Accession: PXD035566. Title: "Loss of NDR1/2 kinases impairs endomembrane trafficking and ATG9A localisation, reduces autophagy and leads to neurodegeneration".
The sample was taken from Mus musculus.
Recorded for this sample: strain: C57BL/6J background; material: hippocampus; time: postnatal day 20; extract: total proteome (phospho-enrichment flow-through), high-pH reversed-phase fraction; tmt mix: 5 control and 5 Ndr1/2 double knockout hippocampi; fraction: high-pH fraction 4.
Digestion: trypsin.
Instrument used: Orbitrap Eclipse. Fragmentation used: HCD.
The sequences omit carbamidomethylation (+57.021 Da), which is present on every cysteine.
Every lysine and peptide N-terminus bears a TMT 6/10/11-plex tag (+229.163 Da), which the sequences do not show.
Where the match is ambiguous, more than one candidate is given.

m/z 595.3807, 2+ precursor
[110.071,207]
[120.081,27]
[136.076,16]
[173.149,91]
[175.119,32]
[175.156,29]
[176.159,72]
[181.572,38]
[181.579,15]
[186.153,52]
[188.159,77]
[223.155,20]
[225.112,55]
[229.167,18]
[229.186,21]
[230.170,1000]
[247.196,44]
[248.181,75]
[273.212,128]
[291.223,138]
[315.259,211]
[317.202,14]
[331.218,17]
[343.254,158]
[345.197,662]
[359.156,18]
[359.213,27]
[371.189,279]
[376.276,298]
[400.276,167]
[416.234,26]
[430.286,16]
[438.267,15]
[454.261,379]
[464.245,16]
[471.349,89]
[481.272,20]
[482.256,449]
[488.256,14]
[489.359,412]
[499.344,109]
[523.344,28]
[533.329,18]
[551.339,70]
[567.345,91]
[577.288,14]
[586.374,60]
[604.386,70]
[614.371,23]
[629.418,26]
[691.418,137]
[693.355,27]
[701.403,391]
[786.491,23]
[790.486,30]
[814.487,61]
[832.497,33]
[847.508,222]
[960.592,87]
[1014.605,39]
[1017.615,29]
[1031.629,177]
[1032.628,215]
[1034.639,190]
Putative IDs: {"IGVSDIK": "99%"}
Modifications: only the fixed ones; Calculated mass: 1188.7484 Da; Bonds covered: 6 of 6; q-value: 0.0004; Source protein: Calcium/calmodulin-dependent protein kinase kinase 1 (Camkk1, Q8VBY2); Protein positions: 398-404; Organism: Mus musculus; Measured neutral mass: 1188.747 Da; Stretches of unproven order: none
Fragment annotation:
[110.071,207] (?)
[120.081,27] (?)
[136.076,16] (?)
[173.149,91] (?)
[175.119,32] (?)
[175.156,29] (?)
[176.159,72] (?)
[181.572,38] (?)
[181.579,15] (?)
[186.153,52] (?)
[188.159,77] (?)
[223.155,20] (?)
[225.112,55] (?)
[229.167,18] (?)
[229.186,21] (?)
[230.170,1000] (cleaved tag)
[247.196,44] (?)
[248.181,75] (?)
[273.212,128] (?)
[291.223,138] (?)
[315.259,211] (a1)
[317.202,14] (?)
[331.218,17] (?)
[343.254,158] (b1)
[345.197,662] (?)
[359.156,18] (int. GVSD)
[359.213,27] (?)
[371.189,279] (?)
[376.276,298] (y1)
[400.276,167] (b2)
[416.234,26] (?)
[430.286,16] (?)
[438.267,15] (?)
[454.261,379] (?)
[464.245,16] (?)
[471.349,89] (a3)
[481.272,20] (?)
[482.256,449] (?)
[488.256,14] (?)
[489.359,412] (y2)
[499.344,109] (b3)
[523.344,28] (?)
[533.329,18] (?)
[551.339,70] (?)
[567.345,91] (?)
[577.288,14] (?)
[586.374,60] (b4)
[604.386,70] (y3)
[614.371,23] (?)
[629.418,26] (?)
[691.418,137] (y4)
[693.355,27] (?)
[701.403,391] (b5)
[786.491,23] (a6)
[790.486,30] (y5)
[814.487,61] (b6)
[832.497,33] (?)
[847.508,222] (y6)
[960.592,87] (?)
[1014.605,39] (?)
[1017.615,29] (?)
[1031.629,177] (?)
[1032.628,215] (?)
[1034.639,190] (?)